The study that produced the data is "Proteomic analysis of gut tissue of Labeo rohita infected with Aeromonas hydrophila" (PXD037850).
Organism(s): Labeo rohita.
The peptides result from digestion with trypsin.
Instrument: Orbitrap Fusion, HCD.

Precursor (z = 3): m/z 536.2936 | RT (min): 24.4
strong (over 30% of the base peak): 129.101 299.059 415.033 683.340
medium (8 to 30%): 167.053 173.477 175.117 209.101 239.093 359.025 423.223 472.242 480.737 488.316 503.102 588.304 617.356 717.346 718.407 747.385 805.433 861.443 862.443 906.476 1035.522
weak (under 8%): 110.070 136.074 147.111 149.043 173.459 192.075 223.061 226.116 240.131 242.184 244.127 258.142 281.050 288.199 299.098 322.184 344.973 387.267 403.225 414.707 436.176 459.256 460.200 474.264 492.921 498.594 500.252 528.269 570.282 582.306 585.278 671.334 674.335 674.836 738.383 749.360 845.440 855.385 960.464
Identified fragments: 175.117: y1, 242.184: b2, 288.199: y2, 387.267: y3, 403.225: y7 2+, 460.200: internal-SDKE, 488.316: y4, 498.594: y13 3+, 582.306: y10 2+, 617.356: y5, 674.335: y12-H2O 2+, 674.836: y12-H2O 2+ isotope, 683.340: y12 2+, 718.407: y6, 738.383: y13-H2O 2+, 747.385: y13 2+, 805.433: y7, 906.476: y8, 1035.522: y9
Plausible peptides:
* IKSDKETSTETVIR | very strong
Chemical formula: C67H119N19O26; Monoisotopic mass: 1605.8574 Da; Share of listed intensity explained: 27%; Bonds covered: 12 of 13; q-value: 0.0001; Order not shown by the fragments: S3-D4
Probably mixed in: LDKENAIDR [z=2] - 474.264: y4, 588.304: y5, 671.334: b6, 717.346: y6, 845.440: y7, 960.464: y8